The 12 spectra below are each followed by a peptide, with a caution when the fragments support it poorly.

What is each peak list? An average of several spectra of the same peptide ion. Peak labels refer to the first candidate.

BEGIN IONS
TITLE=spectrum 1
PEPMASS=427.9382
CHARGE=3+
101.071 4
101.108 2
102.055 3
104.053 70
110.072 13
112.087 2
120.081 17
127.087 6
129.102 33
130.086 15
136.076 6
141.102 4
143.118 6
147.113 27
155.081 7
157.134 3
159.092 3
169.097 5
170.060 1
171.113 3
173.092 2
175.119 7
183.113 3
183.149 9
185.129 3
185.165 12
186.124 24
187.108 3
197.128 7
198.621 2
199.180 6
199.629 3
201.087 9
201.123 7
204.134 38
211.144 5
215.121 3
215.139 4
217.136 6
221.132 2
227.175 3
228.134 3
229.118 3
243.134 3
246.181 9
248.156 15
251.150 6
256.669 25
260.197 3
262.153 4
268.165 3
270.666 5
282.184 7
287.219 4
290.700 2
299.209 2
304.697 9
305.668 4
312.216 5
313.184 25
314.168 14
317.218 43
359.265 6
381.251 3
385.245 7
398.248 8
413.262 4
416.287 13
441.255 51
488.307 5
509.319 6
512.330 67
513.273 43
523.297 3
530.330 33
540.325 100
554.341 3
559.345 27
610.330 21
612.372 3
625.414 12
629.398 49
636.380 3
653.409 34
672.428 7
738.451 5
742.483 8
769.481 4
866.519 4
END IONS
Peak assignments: [(147.113, "y1 +K"), (204.134, "y2 +G"), (317.218, "y3 +L"), (416.287, "y4 +V"), (530.330, "y5 +N"), (629.398, "y6 +V"), (742.483, "y7 +L"), (441.255, "b4"), (221.132, "b4^2"), (540.325, "b5 +V"), (270.666, "b5^2"), (653.409, "b6 +L"), (866.519, "b8 +VN"), (129.102, "y1-H2O"), (130.086, "y1-NH3"), (186.124, "y2-H2O"), (187.108, "y2-NH3"), (299.209, "y3-H2O"), (612.372, "y6-NH3"), (523.297, "b5-NH3"), (262.153, "b5-NH3^2"), (636.380, "b6-NH3"), (559.345, "b11-H2O^2"), (413.262, "a4"), (512.330, "a5"), (625.414, "a6"), (143.118, "int. LG-CO"), (171.113, "int. LG"), (228.134, "int. LN"), (313.184, "int. VNV"), (101.108, "Imm-K"), (112.087, "Imm-R-NH3")]
Putative IDs:
* GRLNVLVNVLGK (confidence 99%)
Modified residues: none; Bond coverage: 8 of 11; Protein match: 2-oxoglutarate dehydrogenase E1 component (sucA, P0AFG3); Organism: Escherichia coli; Order not fixed by the main ion series: G1-N4

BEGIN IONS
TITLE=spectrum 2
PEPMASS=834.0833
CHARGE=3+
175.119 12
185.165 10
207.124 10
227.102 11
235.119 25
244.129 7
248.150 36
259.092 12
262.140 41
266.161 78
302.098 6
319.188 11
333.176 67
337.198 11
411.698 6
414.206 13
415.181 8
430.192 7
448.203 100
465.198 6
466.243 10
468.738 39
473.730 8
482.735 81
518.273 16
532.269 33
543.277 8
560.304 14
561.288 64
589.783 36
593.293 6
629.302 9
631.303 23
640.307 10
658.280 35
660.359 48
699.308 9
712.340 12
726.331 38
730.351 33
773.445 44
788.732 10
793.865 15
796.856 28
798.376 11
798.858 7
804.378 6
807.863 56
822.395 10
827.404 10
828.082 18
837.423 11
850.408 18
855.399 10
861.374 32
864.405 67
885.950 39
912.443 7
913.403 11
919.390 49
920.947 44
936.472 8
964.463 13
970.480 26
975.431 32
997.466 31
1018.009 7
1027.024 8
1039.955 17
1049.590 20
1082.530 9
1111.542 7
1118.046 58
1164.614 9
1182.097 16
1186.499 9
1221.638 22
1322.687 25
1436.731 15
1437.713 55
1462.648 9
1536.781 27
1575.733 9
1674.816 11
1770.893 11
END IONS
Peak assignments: [(262.140, "y2 +DK"), (333.176, "y3 +A"), (448.203, "y4 +N(+0.98)"), (561.288, "y5 +L"), (660.359, "y6 +V"), (773.445, "y7 +I"), (1049.590, "y9 +YI"), (1164.614, "y10 +D"), (1221.638, "y11 +G"), (1322.687, "y12 +T"), (1437.713, "y13 +D"), (1536.781, "y14 +V"), (837.423, "y15^2 +H"), (1770.893, "y16 +P"), (885.950, "y16^2"), (936.472, "y17^2 +T"), (1018.009, "y18^2 +Y"), (1082.530, "y19^2 +E"), (1118.046, "y20^2 +A"), (1182.097, "y21^2 +K"), (266.161, "b2 +HK"), (337.198, "b3 +A"), (466.243, "b4 +E"), (629.302, "b5 +Y"), (730.351, "b6 +T"), (827.404, "b7 +P"), (414.206, "b7^2"), (964.463, "b8 +H"), (482.735, "b8^2"), (532.269, "b9^2 +V"), (589.783, "b10^2 +D"), (640.307, "b11^2 +T"), (726.331, "b13^2 +GD"), (807.863, "b14^2 +Y"), (864.405, "b15^2 +I"), (920.947, "b16^2 +I"), (970.480, "b17^2 +V"), (1027.024, "b18^2 +L"), (244.129, "y2-H2O"), (430.192, "y4-H2O"), (543.277, "y5-H2O"), (248.150, "b2-H2O"), (319.188, "b3-H2O"), (712.340, "b6-H2O"), (473.730, "b8-H2O^2"), (631.303, "b11-H2O^2"), (798.858, "b14-H2O^2"), (855.399, "b15-H2O^2"), (1111.542, "b20-NH3^2"), (828.082, "precursor-H2O^3"), (207.124, "int. PH-CO"), (235.119, "int. PH"), (302.098, "int. N(+0.98)AD"), (415.181, "int. LN(+0.98)AD"), (465.198, "int. AEYT")]
Putative IDs:
* HKAEYTPHVDTGDYIIVLN(+0.98)ADK (confidence 99%)
Modified residues: deamidation on N19; Bond coverage: 20 of 21; Protein match: Large ribosomal subunit protein uL13 (rplM, P0AA10); Organism: Escherichia coli; Order not fixed by the main ion series: D21-K22

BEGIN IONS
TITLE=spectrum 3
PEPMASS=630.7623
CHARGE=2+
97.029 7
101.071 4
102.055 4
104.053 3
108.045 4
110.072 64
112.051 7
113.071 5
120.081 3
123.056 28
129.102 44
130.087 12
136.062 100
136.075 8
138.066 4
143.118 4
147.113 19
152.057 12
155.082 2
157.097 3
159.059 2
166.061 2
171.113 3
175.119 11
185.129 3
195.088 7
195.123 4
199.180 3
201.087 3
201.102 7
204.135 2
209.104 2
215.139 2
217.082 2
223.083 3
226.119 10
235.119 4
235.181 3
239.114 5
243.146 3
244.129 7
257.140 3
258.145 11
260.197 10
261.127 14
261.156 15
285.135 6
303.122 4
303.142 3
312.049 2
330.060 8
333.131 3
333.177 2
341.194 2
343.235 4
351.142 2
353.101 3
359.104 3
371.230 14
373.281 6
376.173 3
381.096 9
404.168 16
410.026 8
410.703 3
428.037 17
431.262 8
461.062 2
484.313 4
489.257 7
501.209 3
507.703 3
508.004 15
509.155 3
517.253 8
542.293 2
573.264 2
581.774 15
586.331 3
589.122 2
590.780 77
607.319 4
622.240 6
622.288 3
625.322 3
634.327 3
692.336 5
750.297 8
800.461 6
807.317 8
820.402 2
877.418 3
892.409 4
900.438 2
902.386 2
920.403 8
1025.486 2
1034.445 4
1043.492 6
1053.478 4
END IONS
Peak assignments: [(147.113, "y1 +K"), (261.156, "y2 +N"), (431.262, "y4 +GL"), (800.461, "y8"), (1043.492, "y9 +Y(+79.97)"), (461.062, "b2 +H(+79.97)Y(+79.97)"), (589.122, "b4 +GA"), (129.102, "y1-H2O"), (130.087, "y1-NH3"), (243.146, "y2-H2O"), (244.129, "y2-NH3"), (542.293, "y5-NH3"), (581.774, "precursor-H3PO4^2"), (101.071, "Imm-Q"), (110.072, "Imm-H"), (136.075, "Imm-Y")]
Putative IDs:
* H(+79.97)Y(+79.97)GALQGLNK (confidence 99%)
Modified residues: phosphorylation on H1 and phosphorylation on Y2; Bond coverage: 6 of 9; Protein match: 2,3-bisphosphoglycerate-dependent phosphoglycerate mutase (gpmA, P62707); Organism: Escherichia coli; Order not fixed by the main ion series: G3-A4, L5-Q6, G7-L8

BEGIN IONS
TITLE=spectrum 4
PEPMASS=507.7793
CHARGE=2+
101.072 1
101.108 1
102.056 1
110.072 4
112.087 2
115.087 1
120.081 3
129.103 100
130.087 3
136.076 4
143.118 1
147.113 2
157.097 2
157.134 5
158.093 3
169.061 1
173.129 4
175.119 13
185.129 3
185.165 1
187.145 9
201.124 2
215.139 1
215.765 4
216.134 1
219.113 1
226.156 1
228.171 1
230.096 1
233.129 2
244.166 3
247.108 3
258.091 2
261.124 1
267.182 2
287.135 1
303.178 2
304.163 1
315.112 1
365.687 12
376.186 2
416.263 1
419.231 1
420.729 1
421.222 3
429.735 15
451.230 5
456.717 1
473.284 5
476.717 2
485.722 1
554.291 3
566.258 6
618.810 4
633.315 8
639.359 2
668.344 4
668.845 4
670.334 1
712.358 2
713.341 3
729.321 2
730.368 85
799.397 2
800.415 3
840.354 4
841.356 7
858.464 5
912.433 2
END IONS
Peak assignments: [(175.119, "y1 +R"), (303.178, "y3 +GA"), (416.263, "y4 +L"), (473.284, "y5 +G"), (633.315, "y6 +C(+57.02)"), (730.368, "y7 +P"), (365.687, "y7^2"), (858.464, "y8 +K"), (429.735, "y8^2"), (157.097, "b2 +GV"), (420.729, "b9^2"), (158.093, "y1-NH3"), (713.341, "y7-NH3"), (421.222, "y8-NH3^2"), (267.182, "b3-H2O"), (129.103, "a2"), (226.156, "int. KP"), (228.171, "int. VK"), (230.096, "int. PC(+57.02)-CO"), (258.091, "int. PC(+57.02)"), (315.112, "int. PC(+57.02)G"), (101.108, "Imm-K"), (112.087, "Imm-R-NH3")]
Putative IDs:
* GVKPC(+57.02)GLGAR (confidence 99%)
Modified residues: carbamidomethylation on C5; Bond coverage: 7 of 9; Protein match: Aminomethyltransferase (gcvT, P27248); Organism: Escherichia coli; Order not fixed by the main ion series: G1-V2, G8-A9

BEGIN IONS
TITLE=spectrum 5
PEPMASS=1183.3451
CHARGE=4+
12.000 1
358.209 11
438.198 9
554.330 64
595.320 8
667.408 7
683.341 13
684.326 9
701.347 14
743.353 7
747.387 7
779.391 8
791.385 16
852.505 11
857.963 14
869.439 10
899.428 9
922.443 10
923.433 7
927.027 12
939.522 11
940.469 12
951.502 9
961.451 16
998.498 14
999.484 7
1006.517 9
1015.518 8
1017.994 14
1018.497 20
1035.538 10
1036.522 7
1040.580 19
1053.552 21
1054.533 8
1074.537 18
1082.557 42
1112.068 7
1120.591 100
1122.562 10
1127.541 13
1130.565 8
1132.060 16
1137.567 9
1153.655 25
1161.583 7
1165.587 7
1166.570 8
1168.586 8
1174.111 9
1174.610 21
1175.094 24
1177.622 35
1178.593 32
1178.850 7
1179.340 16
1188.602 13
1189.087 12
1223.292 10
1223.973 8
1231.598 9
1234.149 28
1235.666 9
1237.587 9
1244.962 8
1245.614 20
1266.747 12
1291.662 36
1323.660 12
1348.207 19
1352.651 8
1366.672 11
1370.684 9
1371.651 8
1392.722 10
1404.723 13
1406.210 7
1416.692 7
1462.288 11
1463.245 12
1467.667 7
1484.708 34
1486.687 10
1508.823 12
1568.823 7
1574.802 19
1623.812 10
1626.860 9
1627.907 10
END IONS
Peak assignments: [(791.385, "y6"), (595.320, "y9^2 +REL"), (857.963, "y14^2"), (1120.591, "y19^2"), (747.387, "y19^3"), (1177.622, "y20^2 +N"), (1234.149, "y21^2 +L"), (1291.662, "y22^2 +D"), (1348.207, "y23^2 +I"), (1404.723, "y24^2 +L"), (1462.288, "y25^2 +D"), (1574.802, "y27^2 +PQ"), (1082.557, "y28^3 +P"), (1244.962, "y32^3"), (1323.660, "y34^3 +HV"), (1366.672, "y35^3 +E"), (1122.562, "y38^4 +FEI"), (899.428, "b8"), (998.498, "b9 +V"), (1127.541, "b10 +E"), (1370.684, "b12 +KD"), (743.353, "b13^2 +N(+0.98)"), (1018.497, "b18^2"), (1189.087, "b21^2 +IDL"), (1015.518, "y8-H2O"), (1006.517, "y17-NH3^2"), (1112.068, "y19-NH3^2"), (1168.586, "y20-H2O^2"), (1237.587, "b11-H2O"), (1352.651, "b12-H2O"), (1467.667, "b13-H2O"), (1178.850, "precursor-H2O^4"), (438.198, "int. N(+0.98)PPQ")]
Putative IDs:
* GVSFEIEHVEKDN(+0.98)PPQDLIDLNPNQSVPTLVDRELTLWESR (confidence 85%)
Modified residues: deamidation on N13; Bond coverage: 19 of 40; Protein match: Stringent starvation protein A (sspA, P0ACA3); Organism: Escherichia coli; Order not fixed by the main ion series: G1-S3, F4-I6, K11-D12, P15-Q16, P23-V27, P28-D32, R33-L35, T36-R41

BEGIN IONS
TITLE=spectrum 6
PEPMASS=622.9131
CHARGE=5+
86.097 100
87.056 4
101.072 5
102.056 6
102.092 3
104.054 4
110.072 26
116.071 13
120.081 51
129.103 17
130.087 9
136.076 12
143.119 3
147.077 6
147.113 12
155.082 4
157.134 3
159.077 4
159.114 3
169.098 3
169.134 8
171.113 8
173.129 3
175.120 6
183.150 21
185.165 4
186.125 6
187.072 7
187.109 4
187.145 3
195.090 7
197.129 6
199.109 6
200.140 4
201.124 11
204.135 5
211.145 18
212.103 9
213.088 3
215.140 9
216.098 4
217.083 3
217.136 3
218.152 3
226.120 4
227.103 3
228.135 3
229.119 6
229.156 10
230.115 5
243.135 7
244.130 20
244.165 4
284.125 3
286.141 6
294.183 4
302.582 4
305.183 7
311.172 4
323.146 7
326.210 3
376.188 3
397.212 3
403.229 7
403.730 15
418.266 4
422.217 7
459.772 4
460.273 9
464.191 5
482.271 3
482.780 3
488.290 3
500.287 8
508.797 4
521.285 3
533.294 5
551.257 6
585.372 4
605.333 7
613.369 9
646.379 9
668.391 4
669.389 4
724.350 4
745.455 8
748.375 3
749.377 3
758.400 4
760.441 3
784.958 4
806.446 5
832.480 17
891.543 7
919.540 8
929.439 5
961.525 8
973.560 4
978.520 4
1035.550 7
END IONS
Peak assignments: [(147.113, "y1 +K"), (294.183, "y2 +F"), (724.350, "y6"), (195.090, "b2 +GH"), (323.146, "b3 +Q"), (422.217, "b4 +V"), (521.285, "b5 +V"), (533.294, "b11^2"), (129.103, "y1-H2O"), (130.087, "y1-NH3"), (748.375, "b8-H2O"), (86.097, "Imm-L/I"), (87.056, "Imm-N"), (101.072, "Imm-Q"), (104.054, "Imm-M"), (110.072, "Imm-H"), (120.081, "Imm-F")]
Putative IDs:
* GHQVVASSSLVPHN(+0.98)DPTLLFTNAGMNQFK (confidence 60%)
* GHQVVASSSLVPHNDPTLLFTN(+0.98)AGMNQFK (confidence 25%)
* GHQVVASSSLVPHNDPTLLFTNAGMN(+0.98)QFK (confidence 5%)
Protein match: Alanine--tRNA ligase (alaS, P00957); Organism: Escherichia coli

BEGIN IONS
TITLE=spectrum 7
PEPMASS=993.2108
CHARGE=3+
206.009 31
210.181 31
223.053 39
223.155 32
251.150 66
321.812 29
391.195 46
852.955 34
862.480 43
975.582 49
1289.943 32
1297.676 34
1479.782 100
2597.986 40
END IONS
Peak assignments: [(1479.782, "y13"), (251.150, "b2 +HI"), (862.480, "b8"), (975.582, "b9 +L"), (223.155, "a2")]
Putative IDs:
* HIVALRGDLPPGSGKPEMYASDLVTLLK (confidence 60%)

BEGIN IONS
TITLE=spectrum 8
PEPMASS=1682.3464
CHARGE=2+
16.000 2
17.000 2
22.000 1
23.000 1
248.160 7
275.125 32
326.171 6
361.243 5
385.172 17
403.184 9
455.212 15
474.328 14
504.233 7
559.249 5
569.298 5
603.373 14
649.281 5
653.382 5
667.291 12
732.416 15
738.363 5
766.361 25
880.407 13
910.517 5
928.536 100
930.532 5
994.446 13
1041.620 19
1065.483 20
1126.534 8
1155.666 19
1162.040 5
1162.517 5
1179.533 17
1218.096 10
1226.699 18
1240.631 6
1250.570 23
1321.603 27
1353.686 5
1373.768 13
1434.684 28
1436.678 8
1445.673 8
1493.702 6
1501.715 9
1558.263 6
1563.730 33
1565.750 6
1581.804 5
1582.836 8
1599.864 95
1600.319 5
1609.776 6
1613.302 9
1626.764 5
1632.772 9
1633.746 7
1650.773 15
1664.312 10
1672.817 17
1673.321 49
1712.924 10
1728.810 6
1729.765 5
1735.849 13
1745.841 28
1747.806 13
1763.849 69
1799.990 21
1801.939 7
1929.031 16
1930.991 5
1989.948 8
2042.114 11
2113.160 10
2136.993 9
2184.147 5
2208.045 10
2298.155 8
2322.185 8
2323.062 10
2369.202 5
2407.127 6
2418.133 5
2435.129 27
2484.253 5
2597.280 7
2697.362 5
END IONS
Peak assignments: [(248.160, "y2 +TK"), (361.243, "y3 +I"), (474.328, "y4 +L"), (603.373, "y5 +E"), (732.416, "y6 +E"), (928.536, "y8 +PV"), (1041.620, "y9 +L"), (2484.253, "y23"), (2697.362, "y25 +VN"), (275.125, "b2 +HH"), (403.184, "b3 +Q"), (504.233, "b4 +T"), (667.291, "b5 +Y"), (766.361, "b6 +V"), (880.407, "b7 +N"), (994.446, "b8 +N"), (1065.483, "b9 +A"), (1179.533, "b10 +N"), (1250.570, "b11 +A"), (1321.603, "b12 +A"), (1434.684, "b13 +L"), (1563.730, "b14 +E"), (1650.773, "b15 +S"), (1763.849, "b16 +L"), (1989.948, "b18 +PE"), (2136.993, "b19 +F"), (2208.045, "b20 +A"), (2323.062, "b21 +N(+0.98)"), (1162.040, "b21^2"), (1445.673, "b26^2"), (910.517, "y8-H2O"), (1582.836, "y14-H2O"), (385.172, "b3-H2O"), (649.281, "b5-H2O"), (1162.517, "b10-NH3"), (1632.772, "b15-H2O"), (1633.746, "b15-NH3"), (1745.841, "b16-H2O"), (2418.133, "b22-H2O"), (1436.678, "b26-H2O^2"), (1493.702, "b27-NH3^2"), (738.363, "a6"), (1735.849, "a16"), (1673.321, "precursor-H2O^2"), (326.171, "int. N(+0.98)LP"), (455.212, "int. PVEE")]
Putative IDs:
* HHQTYVNNANAALESLPEFAN(+0.98)LPVEELITK (confidence 99%)
Modified residues: deamidation on N21; Bond coverage: 25 of 29; Protein match: Superoxide dismutase [Mn] (sodA, P00448); Organism: Escherichia coli; Order not fixed by the main ion series: P17-E18, P23-V24, T29-K30

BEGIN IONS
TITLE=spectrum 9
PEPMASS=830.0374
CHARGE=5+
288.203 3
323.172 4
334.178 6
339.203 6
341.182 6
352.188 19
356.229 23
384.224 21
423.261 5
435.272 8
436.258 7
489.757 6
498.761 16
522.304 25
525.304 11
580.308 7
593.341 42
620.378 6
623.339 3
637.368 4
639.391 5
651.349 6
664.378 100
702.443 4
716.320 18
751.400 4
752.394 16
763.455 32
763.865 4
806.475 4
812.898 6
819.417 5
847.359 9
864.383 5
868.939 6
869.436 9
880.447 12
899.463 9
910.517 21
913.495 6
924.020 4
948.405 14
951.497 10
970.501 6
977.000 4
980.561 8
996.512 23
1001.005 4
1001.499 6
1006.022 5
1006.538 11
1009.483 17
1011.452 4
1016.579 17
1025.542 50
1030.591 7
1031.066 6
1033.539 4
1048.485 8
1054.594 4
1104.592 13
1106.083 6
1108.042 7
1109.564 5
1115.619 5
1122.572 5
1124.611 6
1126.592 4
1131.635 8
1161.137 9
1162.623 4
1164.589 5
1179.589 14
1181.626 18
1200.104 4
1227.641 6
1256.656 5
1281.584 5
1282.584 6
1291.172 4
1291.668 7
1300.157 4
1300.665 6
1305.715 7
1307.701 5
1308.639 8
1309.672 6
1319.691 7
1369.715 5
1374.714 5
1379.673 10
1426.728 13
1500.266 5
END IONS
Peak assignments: [(288.203, "y2 +IR"), (435.272, "y3 +F"), (522.304, "y4 +S"), (593.341, "y5 +A"), (664.378, "y6 +A"), (910.517, "y8 +FV"), (1025.542, "y9 +D"), (1124.611, "y10 +V"), (1181.626, "y11 +G"), (1291.668, "y12-H2O"), (341.182, "int. PGVS"), (525.304, "int. PGVSIA")]
Putative IDs:
* GVN(+0.98)LPGVSIALPALAEKDKQDLIFGC(+57.02)EQGVDFVAASFIR (confidence 85%)
Modified residues: deamidation on N3 and carbamidomethylation on C26; Bond coverage: 9 of 38; Protein match: Pyruvate kinase I (pykF, P0AD61); Organism: Escherichia coli; Order not fixed by the main ion series: G1-Q28, F32-V33, I38-R39

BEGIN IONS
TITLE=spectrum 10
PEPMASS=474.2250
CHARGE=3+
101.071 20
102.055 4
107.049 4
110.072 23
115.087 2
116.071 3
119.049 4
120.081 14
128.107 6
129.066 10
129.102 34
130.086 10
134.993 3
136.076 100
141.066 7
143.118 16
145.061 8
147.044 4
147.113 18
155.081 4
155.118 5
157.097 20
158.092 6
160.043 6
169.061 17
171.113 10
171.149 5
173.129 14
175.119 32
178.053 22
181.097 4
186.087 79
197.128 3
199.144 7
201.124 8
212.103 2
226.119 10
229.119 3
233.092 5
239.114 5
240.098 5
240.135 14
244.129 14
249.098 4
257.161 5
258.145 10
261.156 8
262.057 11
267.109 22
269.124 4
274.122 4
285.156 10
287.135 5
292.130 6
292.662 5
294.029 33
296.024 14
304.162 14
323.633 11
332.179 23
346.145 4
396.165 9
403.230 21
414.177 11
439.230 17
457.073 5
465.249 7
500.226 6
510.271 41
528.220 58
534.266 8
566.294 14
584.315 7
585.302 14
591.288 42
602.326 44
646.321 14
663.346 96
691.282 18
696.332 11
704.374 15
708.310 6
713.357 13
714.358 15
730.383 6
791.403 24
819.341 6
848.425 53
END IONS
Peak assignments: [(175.119, "y1 +R"), (304.162, "y2 +E"), (403.230, "y3 +V"), (602.326, "y5 +QA"), (730.383, "y6 +Q"), (267.109, "b2 +HE"), (414.177, "b3 +F"), (528.220, "b4 +N"), (691.282, "b5 +Y"), (346.145, "b5^2"), (819.341, "b6 +Q"), (158.092, "y1-NH3"), (287.135, "y2-NH3"), (584.315, "y5-H2O"), (585.302, "y5-NH3"), (292.662, "y5-H2O^2"), (713.357, "y6-NH3"), (249.098, "b2-H2O"), (396.165, "b3-H2O"), (239.114, "a2"), (500.226, "a4"), (101.071, "Imm-Q"), (102.055, "Imm-E"), (110.072, "Imm-H"), (120.081, "Imm-F"), (136.076, "Imm-Y")]
Putative IDs:
* HEFNYQQAVER (confidence 99%)
Modified residues: none; Bond coverage: 8 of 10; Order not fixed by the main ion series: H1-E2, Q7-A8

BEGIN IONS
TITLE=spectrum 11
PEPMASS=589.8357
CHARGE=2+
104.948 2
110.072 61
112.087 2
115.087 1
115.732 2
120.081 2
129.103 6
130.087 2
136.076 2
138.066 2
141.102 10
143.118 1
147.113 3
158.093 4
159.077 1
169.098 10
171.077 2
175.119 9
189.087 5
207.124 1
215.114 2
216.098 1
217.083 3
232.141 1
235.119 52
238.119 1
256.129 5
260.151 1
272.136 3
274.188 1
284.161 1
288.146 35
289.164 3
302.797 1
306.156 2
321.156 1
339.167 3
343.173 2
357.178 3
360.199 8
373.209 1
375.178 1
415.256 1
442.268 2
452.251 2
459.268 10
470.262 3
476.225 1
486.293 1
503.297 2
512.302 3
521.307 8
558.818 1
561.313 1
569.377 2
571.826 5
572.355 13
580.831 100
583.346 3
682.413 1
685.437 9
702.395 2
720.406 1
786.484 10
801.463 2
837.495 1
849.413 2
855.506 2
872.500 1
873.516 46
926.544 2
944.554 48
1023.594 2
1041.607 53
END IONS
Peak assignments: [(175.119, "y1 +R"), (232.141, "y2 +G"), (289.164, "y3 +G"), (360.199, "y4 +A"), (459.268, "y5 +V"), (572.355, "y6 +L"), (685.437, "y7 +L"), (786.484, "y8 +T"), (873.516, "y9 +S"), (944.554, "y10 +A"), (1041.607, "y11 +P"), (521.307, "y11^2"), (235.119, "b2 +HP"), (306.156, "b3 +A"), (720.406, "b7"), (158.093, "y1-NH3"), (215.114, "y2-NH3"), (272.136, "y3-NH3"), (343.173, "y4-NH3"), (855.506, "y9-H2O"), (926.544, "y10-H2O"), (1023.594, "y11-H2O"), (512.302, "y11-H2O^2"), (288.146, "b3-H2O"), (375.178, "b4-H2O"), (476.225, "b5-H2O"), (702.395, "b7-H2O"), (801.463, "b8-H2O"), (872.500, "b9-H2O"), (207.124, "a2"), (580.831, "precursor-H2O^2"), (141.102, "int. PA-CO"), (159.077, "int. AS"), (169.098, "int. PA"), (171.077, "int. ST-H2O"), (189.087, "int. ST"), (238.119, "int. PAS-H2O"), (256.129, "int. PAS"), (357.178, "int. PAST"), (373.209, "int. ASTL"), (415.256, "int. STLL"), (470.262, "int. PASTL"), (583.346, "int. PASTLL"), (110.072, "Imm-H"), (112.087, "Imm-R-NH3")]
Putative IDs:
* HPASTLLVAGGR (confidence 99%)
Modified residues: none; Bond coverage: 11 of 11; Order not fixed by the main ion series: none

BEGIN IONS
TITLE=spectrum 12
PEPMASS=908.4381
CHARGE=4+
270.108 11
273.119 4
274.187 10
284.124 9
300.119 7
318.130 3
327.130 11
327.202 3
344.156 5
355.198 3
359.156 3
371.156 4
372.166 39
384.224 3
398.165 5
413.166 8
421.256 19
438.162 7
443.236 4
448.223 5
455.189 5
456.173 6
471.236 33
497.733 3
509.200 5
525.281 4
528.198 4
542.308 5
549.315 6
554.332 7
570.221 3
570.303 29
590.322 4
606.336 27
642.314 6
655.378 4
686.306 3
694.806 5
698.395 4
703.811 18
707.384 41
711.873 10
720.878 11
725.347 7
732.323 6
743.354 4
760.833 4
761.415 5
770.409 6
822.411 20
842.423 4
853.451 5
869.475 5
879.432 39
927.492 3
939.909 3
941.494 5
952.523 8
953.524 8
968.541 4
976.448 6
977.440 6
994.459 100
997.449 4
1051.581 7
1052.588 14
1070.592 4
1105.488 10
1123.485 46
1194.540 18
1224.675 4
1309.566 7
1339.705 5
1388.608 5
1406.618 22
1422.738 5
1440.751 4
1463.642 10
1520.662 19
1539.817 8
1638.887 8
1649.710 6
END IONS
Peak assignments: [(274.187, "y2 +VR"), (421.256, "y3 +F"), (549.315, "y4 +Q"), (606.336, "y5 +G"), (707.384, "y6 +T"), (822.411, "y7 +D"), (879.432, "y8 +G"), (994.459, "y9 +N(+0.98)"), (497.733, "y9^2"), (1194.540, "y11 +AE"), (1309.566, "y12 +D"), (1406.618, "y13 +P"), (703.811, "y13^2"), (1463.642, "y14 +G"), (732.323, "y14^2"), (1520.662, "y15 +G"), (760.833, "y15^2"), (1649.710, "y16 +E"), (939.909, "y19^2 +TGA"), (372.166, "b3 +GWQ"), (471.236, "b4 +V"), (570.303, "b5 +V"), (698.395, "b6 +K"), (953.524, "b9 +PGT"), (1052.588, "b10 +V"), (1224.675, "b12 +AT"), (1339.705, "b13 +D"), (1440.751, "b14 +T"), (720.878, "b14^2"), (1539.817, "b15 +V"), (770.409, "b15^2"), (1638.887, "b16 +V"), (927.492, "b18^2 +NT"), (976.448, "y9-H2O"), (977.440, "y9-NH3"), (1105.488, "y10-H2O"), (1388.608, "y13-H2O"), (694.806, "y13-H2O^2"), (1422.738, "b14-H2O"), (711.873, "b14-H2O^2"), (443.236, "a4"), (542.308, "a5"), (270.108, "int. GPD"), (273.119, "int. NTG"), (284.124, "int. PDA"), (300.119, "int. TDT-H2O"), (318.130, "int. TDT"), (327.130, "int. GGPD"), (327.202, "int. QVV"), (344.156, "int. NTGA"), (355.198, "int. PGTV"), (359.156, "int. TGAE"), (384.224, "int. KPGT"), (413.166, "int. PDAE"), (528.198, "int. PDAEN(+0.98)")]
Putative IDs:
* GWQVVKPGTVATDTVVNTGAEGGPDAEN(+0.98)GDTGQFVR (confidence 99%)
Modified residues: deamidation on N28; Bond coverage: 27 of 35; Protein match: Antigen 43 (flu, P39180); Organism: Escherichia coli; Order not fixed by the main ion series: G1-Q3, P7-T9, A11-T12, G19-A20, A26-E27, V35-R36

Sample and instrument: The sample under study is from Escherichia coli. Fragmentation = HCD.